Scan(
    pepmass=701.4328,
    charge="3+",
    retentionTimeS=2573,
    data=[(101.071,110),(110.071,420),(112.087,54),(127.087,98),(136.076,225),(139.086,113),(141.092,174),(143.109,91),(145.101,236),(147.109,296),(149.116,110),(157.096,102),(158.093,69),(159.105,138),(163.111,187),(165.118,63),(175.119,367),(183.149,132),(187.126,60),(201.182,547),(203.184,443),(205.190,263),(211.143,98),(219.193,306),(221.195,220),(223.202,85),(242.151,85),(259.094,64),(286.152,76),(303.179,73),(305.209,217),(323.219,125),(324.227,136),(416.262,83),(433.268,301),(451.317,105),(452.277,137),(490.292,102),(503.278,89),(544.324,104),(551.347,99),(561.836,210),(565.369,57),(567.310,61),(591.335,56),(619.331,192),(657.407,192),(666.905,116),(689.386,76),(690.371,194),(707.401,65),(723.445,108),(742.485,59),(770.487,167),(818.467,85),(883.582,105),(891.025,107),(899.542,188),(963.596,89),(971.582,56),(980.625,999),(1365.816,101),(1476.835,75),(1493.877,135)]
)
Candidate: (+304.21)-QGEAK(+304.21)PLLLQLQR (0.99)
PTMs: an iTRAQ 8-plex tag on the N-terminus and an iTRAQ 8-plex tag on K5 | Monoisotopic mass: 2101.2833 Da | Precursor mass error: -3.2 ppm | Matched intensity: 39% | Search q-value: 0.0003 | Measured neutral mass: 2101.277 Da | Residues whose order the peaks leave open: none
Peak assignments: imm. Q = 101.071, imm. R-NH3 = 112.087, y1-NH3+ = 158.093, y1+ = 175.119, y2-NH3+ = 286.152, y2+ = 303.179, internal-PLL = 324.227, y3+ = 416.262, b1+ = 433.268, b2+ = 490.292, y4+ = 544.324, b5++ = 561.836, internal-PLLLQ = 565.369, a3+ = 591.335, b3+ = 619.331, y5+ = 657.407, b7++ = 666.905, b4+ = 690.371, b8++ = 723.445, y10++ = 742.485, y6+ = 770.487, y7+ = 883.582, y8-NH3+ = 963.596, y8+ = 980.625

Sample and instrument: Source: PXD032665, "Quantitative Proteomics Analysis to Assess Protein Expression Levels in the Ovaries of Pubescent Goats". Taxonomy: Capra hircus. Sample conditions: strain: Anhui white goat; material: ovary; itraq mix: prepubertal and pubertal ovaries. Digest: trypsin. Measurements were performed with Q Exactive HF as the instrument.